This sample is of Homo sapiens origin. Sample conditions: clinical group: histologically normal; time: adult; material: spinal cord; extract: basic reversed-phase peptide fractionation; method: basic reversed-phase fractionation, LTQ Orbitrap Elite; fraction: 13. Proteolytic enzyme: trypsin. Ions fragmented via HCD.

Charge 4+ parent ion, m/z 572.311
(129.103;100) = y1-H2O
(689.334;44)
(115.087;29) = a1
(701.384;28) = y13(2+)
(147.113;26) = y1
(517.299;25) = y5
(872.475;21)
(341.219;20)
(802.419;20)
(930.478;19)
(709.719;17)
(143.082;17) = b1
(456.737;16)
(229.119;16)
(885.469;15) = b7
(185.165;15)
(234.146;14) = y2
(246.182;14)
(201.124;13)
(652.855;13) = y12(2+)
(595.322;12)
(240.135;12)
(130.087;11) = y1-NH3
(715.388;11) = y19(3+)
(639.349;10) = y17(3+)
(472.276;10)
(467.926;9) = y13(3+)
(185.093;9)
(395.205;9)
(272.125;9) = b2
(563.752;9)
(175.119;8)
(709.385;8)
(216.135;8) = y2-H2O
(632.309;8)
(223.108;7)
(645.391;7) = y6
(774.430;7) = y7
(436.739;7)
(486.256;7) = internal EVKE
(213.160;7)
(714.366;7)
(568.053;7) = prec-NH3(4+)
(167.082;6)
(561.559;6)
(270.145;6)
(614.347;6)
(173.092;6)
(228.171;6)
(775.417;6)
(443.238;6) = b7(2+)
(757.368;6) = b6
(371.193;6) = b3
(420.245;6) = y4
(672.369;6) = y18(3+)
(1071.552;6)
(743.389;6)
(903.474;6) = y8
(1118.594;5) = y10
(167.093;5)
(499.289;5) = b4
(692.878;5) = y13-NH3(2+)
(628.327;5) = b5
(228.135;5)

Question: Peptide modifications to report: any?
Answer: Yes. To be listed: carbamylation on the N-terminus.

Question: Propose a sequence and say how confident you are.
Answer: [+43.0058]-VEVKEEKPSVSKEEKPSVSK - confident, 99%

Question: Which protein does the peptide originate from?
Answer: Band 4.1-like protein 2 (EPB41L2, O43491), residues 141 to 160.

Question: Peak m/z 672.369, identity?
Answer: Ion y18(3+) is the peak at m/z 672.369: the last 18 residues (VKEEKPSVSKEEKPSVSK), charge 3+.